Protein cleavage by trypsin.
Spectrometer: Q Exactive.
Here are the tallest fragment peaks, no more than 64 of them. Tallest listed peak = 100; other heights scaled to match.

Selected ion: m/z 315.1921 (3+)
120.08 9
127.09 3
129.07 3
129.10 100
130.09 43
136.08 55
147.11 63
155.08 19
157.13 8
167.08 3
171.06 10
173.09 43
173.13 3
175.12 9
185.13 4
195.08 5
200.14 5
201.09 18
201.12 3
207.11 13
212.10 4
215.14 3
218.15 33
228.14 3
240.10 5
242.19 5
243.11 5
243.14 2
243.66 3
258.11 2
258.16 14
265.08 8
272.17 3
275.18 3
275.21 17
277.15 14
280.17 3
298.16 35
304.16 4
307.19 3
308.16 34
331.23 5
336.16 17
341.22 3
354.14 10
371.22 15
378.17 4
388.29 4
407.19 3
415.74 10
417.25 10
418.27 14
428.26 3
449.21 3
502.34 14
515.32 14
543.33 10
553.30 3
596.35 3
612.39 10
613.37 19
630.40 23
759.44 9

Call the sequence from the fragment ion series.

The precursor at m/z 315.1921 with charge 3+ has a neutral mass of 942.554 Da.

Take water plus a proton (19.018) as the start and read the y series from the C-terminus:
y1 147.11: +128.09 = K
y2 275.21: +128.10 = K
y3 388.29: +113.08 = L/I
y4 502.34: +114.05 = N
y5 630.40: +128.06 = Q
y6 759.44: +129.04 = E
Beyond the last y ion, up to the whole peptide (MH+): 184.12 = a gap that may be A + L/I (this step gives no order)

What the steps support is [184.12]EQNLKK; they leave the rest open. Each L may be isoleucine.

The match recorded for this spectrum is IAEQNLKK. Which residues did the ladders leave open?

184.12 Da is IA, whose residues add up to 184.121.
The whole peptide comes to 942.550 Da, against 942.554 measured.

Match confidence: 0.99
Peak identities: y1-18 at 129.10; y1-17 at 130.09; y1 at 147.11; a2 at 157.13; b2 at 185.13; y2 at 275.21; y5-17^2+ at 307.19; y6-18^2+ at 371.22; y3 at 388.29; y7^2+ at 415.74; y4 at 502.34; y5-17 at 613.37; y5 at 630.40; y6 at 759.44